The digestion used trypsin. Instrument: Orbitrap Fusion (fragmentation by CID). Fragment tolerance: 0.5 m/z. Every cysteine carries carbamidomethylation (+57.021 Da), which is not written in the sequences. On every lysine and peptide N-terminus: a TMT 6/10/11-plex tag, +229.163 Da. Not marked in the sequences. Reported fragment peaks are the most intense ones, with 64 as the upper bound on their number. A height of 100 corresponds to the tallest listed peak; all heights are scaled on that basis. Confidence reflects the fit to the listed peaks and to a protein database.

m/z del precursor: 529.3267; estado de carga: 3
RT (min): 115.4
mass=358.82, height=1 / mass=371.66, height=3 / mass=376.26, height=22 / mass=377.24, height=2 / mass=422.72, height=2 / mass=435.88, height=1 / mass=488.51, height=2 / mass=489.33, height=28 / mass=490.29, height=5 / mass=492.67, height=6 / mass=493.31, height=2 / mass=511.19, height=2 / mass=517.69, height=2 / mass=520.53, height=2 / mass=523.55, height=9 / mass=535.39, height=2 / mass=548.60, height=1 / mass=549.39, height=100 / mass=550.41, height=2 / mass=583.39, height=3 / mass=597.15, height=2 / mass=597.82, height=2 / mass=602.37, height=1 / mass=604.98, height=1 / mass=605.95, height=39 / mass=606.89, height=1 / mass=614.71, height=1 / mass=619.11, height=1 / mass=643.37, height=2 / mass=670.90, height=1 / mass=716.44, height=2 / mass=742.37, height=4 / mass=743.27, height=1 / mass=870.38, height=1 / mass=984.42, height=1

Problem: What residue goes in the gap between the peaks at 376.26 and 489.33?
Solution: The spacing comes out at 113.07. That corresponds to leucine or isoleucine (L/I), residue mass 113.08.

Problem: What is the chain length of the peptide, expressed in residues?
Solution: Peptide length = 10 residues.

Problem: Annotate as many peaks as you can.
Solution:
  376.26 y1
  489.33 y2
  716.44 y4
  742.37 b5
  371.66 b5++
  492.67 b7++
  549.39 b8++
  605.95 b9++
  523.55 precursor-H2O+++
  377.24 y1 isotope
  490.29 y2 isotope
  743.27 b5 isotope

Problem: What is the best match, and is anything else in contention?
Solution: DLQGVQNLLK (0.90)

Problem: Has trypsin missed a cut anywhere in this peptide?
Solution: No missed sites.

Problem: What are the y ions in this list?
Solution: y1, y2 and y4.

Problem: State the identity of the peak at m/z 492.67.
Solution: m/z: 492.67 | Ion: b7++ | Description: the first 7 residues (DLQGVQN), charge 2+

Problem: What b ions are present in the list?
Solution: b5, b7, b8 and b9.